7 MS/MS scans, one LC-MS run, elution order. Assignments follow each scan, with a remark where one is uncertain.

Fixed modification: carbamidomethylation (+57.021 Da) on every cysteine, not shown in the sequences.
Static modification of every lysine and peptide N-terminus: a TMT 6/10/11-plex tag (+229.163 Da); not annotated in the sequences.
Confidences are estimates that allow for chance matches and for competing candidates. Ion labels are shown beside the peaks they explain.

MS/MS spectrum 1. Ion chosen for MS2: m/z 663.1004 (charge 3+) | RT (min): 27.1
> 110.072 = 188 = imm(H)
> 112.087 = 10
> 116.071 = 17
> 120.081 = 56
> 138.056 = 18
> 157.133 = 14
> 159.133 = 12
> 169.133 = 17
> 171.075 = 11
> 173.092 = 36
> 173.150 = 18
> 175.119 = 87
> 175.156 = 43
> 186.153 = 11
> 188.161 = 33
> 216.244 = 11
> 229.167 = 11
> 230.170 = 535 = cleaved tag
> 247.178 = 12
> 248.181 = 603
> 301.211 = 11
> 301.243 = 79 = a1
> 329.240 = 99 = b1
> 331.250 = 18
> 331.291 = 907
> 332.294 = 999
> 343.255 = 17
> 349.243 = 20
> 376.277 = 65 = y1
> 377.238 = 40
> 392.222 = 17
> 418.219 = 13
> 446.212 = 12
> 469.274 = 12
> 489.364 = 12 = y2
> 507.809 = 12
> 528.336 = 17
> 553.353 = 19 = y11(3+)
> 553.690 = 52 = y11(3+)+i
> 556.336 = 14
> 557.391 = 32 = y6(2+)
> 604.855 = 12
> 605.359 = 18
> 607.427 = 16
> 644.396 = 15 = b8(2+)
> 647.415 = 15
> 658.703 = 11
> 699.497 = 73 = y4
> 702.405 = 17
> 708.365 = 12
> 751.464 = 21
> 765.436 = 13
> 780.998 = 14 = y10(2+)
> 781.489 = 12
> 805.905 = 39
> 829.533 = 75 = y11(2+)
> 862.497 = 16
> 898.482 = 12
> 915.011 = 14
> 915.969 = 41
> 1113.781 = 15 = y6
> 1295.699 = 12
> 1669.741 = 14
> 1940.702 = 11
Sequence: VPPNHVGKPLLK picked at isotope +1
Estimated probability: 0.75

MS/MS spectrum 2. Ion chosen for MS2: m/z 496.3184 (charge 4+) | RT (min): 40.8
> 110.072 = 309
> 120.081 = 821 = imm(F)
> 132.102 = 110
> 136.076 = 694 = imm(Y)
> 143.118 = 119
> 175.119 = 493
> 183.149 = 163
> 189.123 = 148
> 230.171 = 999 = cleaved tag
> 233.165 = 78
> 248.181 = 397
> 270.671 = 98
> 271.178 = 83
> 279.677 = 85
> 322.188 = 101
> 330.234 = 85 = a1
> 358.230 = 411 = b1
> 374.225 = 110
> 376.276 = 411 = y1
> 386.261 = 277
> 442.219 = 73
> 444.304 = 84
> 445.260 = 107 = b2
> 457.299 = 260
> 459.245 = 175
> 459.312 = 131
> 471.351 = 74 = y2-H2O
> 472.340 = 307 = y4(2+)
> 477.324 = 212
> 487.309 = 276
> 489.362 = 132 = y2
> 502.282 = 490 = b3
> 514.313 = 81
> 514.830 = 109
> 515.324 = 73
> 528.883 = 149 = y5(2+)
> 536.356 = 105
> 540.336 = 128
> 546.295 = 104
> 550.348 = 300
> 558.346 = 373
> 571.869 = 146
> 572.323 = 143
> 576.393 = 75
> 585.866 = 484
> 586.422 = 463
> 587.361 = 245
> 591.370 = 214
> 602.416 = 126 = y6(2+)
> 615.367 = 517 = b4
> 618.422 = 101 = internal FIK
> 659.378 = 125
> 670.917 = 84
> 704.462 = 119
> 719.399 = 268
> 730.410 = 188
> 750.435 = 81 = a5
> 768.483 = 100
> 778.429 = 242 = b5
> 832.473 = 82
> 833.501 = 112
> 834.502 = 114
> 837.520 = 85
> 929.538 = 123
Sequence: QSGLYFIKPLK picked at isotope +1
Estimated probability: 0.99
Formula: C87[13C]12H160N17[15N]3O21
Share of listed intensity explained: 41%
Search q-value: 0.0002

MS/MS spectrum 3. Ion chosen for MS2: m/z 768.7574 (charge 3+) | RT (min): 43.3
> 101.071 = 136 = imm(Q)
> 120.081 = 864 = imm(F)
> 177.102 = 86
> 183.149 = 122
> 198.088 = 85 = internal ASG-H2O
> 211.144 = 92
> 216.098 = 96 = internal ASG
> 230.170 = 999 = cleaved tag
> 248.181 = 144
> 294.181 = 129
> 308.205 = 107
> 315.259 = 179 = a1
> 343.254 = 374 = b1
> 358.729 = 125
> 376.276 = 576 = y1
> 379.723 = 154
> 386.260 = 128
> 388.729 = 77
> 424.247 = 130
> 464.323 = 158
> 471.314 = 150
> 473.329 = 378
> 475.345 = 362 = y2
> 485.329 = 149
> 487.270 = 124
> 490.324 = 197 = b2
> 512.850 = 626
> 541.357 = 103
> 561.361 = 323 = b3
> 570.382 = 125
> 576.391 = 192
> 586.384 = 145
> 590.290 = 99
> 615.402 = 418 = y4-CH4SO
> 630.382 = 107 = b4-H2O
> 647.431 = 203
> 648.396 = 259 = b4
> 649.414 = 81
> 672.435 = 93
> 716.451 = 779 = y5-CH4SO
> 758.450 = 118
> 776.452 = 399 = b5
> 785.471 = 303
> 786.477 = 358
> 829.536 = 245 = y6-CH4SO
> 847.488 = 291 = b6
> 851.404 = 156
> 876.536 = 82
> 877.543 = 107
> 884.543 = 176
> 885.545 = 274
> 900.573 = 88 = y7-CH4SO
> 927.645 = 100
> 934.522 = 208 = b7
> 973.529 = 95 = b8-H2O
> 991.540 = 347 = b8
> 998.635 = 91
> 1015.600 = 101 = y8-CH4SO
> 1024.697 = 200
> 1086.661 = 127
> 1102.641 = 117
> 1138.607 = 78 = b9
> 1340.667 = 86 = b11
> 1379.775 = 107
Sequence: IFASQASGFSDALTGM[Oxidation]VK
Estimated probability: 0.90
Formula: C97[13C]8H168N22[15N]2O31S
Error: +11.6 ppm
Share of listed intensity explained: 55%
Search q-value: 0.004

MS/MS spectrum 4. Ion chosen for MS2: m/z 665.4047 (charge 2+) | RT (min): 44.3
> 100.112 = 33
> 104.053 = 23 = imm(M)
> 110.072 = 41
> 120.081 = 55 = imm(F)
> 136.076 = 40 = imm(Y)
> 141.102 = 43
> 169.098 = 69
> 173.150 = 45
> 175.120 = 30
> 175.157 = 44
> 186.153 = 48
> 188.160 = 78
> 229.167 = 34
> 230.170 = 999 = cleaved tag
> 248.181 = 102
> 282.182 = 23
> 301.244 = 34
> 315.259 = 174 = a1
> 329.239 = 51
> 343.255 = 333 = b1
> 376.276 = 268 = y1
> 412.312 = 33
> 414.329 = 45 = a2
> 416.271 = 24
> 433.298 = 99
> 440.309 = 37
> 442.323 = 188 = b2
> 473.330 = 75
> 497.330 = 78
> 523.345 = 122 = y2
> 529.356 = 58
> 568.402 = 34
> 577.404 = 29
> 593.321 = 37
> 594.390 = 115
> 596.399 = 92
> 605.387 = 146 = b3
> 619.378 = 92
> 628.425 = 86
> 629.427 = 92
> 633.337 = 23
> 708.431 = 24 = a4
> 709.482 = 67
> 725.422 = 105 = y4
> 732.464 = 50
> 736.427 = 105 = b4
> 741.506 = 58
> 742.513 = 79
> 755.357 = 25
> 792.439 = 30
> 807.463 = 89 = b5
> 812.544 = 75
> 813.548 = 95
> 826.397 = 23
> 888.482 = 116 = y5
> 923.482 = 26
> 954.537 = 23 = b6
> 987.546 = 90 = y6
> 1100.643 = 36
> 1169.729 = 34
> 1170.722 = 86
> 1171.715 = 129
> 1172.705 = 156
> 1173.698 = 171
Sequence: LVYMAFK
Estimated probability: 0.99
Formula: C59[13C]8H106N10[15N]2O13S
Error: +1.2 ppm
Share of listed intensity explained: 51%
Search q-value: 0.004
Cleavage: one end was not made by the enzyme

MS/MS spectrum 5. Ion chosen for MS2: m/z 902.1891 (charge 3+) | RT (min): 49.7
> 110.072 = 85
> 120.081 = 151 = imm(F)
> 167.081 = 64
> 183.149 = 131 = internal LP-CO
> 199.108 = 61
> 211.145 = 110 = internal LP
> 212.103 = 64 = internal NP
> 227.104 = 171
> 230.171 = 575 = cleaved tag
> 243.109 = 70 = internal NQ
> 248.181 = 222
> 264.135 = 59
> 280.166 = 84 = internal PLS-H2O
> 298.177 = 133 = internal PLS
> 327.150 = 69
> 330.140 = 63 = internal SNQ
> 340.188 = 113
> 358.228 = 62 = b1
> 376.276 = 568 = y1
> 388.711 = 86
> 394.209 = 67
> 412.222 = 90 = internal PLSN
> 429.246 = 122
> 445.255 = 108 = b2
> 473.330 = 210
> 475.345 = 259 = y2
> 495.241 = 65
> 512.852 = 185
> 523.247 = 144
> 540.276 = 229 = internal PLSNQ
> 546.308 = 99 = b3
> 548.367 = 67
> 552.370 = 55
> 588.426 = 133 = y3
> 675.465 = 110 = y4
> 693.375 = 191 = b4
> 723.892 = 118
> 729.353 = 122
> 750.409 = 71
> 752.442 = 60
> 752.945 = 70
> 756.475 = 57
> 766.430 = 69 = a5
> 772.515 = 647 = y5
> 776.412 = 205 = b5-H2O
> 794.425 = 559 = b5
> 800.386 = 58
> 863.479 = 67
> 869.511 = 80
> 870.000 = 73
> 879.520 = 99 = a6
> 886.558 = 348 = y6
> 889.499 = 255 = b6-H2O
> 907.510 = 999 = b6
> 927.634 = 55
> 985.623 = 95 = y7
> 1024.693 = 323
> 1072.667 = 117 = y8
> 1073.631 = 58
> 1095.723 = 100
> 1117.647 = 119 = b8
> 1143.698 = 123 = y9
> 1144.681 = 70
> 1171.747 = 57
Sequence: QSTFTLPLSNQLASVNPSLVK picked at isotope +2
Estimated probability: 0.98
Formula: C116[13C]8H206N28[15N]2O36
Share of listed intensity explained: 68%
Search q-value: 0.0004

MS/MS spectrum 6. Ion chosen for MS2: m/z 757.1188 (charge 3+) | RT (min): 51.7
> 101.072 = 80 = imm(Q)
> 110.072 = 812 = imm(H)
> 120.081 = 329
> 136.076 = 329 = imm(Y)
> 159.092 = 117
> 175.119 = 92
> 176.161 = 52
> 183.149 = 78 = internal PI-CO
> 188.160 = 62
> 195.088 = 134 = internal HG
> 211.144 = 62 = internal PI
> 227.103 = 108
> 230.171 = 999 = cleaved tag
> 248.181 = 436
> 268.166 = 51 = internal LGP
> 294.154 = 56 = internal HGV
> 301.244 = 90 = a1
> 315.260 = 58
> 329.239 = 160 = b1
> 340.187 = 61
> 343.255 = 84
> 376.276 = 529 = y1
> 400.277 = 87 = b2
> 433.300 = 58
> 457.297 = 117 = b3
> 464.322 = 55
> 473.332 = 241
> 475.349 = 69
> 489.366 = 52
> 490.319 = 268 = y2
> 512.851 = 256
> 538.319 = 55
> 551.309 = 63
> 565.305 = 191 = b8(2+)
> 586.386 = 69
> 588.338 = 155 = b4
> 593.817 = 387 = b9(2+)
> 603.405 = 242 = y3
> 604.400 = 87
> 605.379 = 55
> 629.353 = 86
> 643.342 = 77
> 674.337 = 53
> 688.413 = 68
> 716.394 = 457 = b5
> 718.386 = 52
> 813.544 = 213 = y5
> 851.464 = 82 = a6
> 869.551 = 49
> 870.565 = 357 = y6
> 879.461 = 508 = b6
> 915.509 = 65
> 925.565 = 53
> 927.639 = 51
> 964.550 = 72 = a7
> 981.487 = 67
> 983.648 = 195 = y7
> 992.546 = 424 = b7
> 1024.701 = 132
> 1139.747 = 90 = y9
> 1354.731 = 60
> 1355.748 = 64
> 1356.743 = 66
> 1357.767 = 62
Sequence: VAGMQYLHGVLGPIINK picked at isotope +1
Estimated probability: 0.99
Formula: C99[13C]8H176N24[15N]2O25S
Share of listed intensity explained: 68%
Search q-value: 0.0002

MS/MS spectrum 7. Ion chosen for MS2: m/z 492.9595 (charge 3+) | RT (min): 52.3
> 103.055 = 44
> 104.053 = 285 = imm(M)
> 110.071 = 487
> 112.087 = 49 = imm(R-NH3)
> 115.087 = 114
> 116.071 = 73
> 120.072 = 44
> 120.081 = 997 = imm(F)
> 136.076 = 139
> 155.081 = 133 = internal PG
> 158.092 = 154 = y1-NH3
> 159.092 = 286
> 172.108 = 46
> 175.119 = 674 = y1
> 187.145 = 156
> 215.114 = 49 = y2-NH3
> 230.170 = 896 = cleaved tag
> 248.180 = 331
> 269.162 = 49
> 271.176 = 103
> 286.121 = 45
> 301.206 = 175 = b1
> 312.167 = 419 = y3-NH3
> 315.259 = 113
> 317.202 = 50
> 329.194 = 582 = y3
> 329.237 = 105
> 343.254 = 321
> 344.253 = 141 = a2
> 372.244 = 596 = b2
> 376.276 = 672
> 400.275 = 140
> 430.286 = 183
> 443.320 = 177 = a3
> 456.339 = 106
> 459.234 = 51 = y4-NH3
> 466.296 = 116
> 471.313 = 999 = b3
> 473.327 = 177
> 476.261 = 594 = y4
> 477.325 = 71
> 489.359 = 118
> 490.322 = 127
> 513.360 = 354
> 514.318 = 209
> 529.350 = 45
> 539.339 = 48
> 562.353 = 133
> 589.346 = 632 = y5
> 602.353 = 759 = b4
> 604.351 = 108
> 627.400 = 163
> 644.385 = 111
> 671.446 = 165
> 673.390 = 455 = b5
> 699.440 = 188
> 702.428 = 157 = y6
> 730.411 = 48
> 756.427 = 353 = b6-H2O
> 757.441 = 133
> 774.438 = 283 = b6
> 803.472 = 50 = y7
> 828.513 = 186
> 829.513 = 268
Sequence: AAVMATLLFPGR picked at isotope +1
Estimated probability: 0.99
Formula: C65[13C]4H115N16[15N]O16S
Share of listed intensity explained: 60%
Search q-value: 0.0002

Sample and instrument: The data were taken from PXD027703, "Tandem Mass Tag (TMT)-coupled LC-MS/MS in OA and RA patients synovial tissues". The sample originates from Homo sapiens. Conditions of this sample: run type: fraction series; material: synovial tissue; mixed groups: rheumatoid arthritis pools and osteoarthritis pools; extract: high pH reversed-phase peptide fraction. The proteins had been digested by trypsin. Tandem mass spectra were obtained on Q Exactive by means of HCD fragmentation.